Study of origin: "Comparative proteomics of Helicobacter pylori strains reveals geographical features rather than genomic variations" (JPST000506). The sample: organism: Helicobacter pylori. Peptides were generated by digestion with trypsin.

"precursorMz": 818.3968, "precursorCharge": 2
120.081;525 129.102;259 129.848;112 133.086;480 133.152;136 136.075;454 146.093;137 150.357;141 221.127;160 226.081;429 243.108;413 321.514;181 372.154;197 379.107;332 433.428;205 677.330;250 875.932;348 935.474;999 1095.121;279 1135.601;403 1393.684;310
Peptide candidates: {"NQEESLEFELELR": "probable"}
Modifications: none; Formula: C70H110N18O27; Calculated mass: 1634.7788 Da; Bond coverage: 4 of 12; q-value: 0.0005; Neutral mass: 1634.779 Da; Order not fixed by the main ion series: N1-Q2, S5-L6, E7-R13
Ion assignments:
  120.081 imm(F)
  226.081 b2-NH3
  243.108 b2
  372.154 b3
  935.474 y7
  1135.601 y9
  1393.684 y11